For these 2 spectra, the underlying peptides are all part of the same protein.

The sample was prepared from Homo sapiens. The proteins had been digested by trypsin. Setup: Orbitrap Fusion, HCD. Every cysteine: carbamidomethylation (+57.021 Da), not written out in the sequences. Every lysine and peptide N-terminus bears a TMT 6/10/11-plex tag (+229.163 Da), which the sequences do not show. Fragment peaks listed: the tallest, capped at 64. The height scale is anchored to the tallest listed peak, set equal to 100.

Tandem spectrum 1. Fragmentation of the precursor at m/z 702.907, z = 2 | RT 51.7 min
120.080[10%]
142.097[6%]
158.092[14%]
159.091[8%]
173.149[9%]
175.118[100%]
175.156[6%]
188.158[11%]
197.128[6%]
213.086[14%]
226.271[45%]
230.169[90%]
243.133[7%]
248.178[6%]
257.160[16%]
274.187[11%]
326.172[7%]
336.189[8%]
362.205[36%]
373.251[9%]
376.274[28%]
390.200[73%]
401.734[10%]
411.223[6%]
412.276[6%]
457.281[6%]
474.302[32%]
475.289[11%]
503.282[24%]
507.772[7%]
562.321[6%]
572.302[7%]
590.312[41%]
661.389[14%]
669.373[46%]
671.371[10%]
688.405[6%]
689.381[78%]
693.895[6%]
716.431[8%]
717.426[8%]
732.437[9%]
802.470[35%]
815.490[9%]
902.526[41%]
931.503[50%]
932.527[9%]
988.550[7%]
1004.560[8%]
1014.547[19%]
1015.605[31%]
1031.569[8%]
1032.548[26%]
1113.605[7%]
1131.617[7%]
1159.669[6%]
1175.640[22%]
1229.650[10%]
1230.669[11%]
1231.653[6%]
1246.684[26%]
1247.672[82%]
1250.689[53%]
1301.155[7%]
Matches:
1) CISVLETVVR [confident, 99%]
What each peak is:
158.092  y1-NH3
175.118  y1
230.169  whole tag
243.133  LE internal
257.160  y2-NH3
274.187  y2
362.205  a1
373.251  y3
390.200  b1
457.281  y4-NH3
474.302  y4
475.289  a2
503.282  b2
562.321  a3
572.302  b3-H2O
590.312  b3
661.389  a4
671.371  b4-H2O
689.381  b4
693.895  precursor-H2O^2
716.431  y6
802.470  b5
815.490  y7
902.526  y8
931.503  b6
1004.560  a7
1014.547  b7-H2O
1015.605  y9
1032.548  b7
1113.605  b8-H2O
1131.617  b8
1230.669  b9

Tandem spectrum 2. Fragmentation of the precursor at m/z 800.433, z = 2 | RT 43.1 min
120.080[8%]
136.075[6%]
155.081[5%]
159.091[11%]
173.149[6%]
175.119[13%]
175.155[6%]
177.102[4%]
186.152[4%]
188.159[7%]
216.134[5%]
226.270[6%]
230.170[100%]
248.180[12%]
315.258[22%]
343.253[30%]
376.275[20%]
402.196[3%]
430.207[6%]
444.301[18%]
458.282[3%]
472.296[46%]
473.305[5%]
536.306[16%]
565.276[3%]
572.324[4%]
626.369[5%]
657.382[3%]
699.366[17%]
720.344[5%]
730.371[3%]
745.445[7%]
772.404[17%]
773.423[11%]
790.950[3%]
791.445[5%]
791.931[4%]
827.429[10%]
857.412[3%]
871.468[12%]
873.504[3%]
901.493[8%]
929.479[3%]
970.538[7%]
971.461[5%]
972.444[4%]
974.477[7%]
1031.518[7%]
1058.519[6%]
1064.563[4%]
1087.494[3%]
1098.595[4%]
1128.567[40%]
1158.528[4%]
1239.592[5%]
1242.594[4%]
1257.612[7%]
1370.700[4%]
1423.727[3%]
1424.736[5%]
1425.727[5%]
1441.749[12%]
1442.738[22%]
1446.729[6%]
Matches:
1) LEPGFQYCK [confident, 99%]
What each peak is:
120.080  immonium F
136.075  immonium Y
155.081  PG internal
230.170  whole tag
315.258  a1
343.253  b1
376.275  y1
430.207  PGFQ internal
444.301  a2
472.296  b2
536.306  y2
626.369  b4
699.366  y3
827.429  y4
873.504  a6
901.493  b6
1031.518  y6
1064.563  b7
1128.567  y7
1239.592  y8-H2O
1257.612  y8

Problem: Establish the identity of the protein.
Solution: Tetratricopeptide repeat protein 21B (TTC21B, Q7Z4L5).

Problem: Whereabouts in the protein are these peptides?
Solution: CISVLETVVR (477-486), LEPGFQYCK (1021-1029).

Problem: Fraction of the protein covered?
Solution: Coverage 1% (19/1316 residues).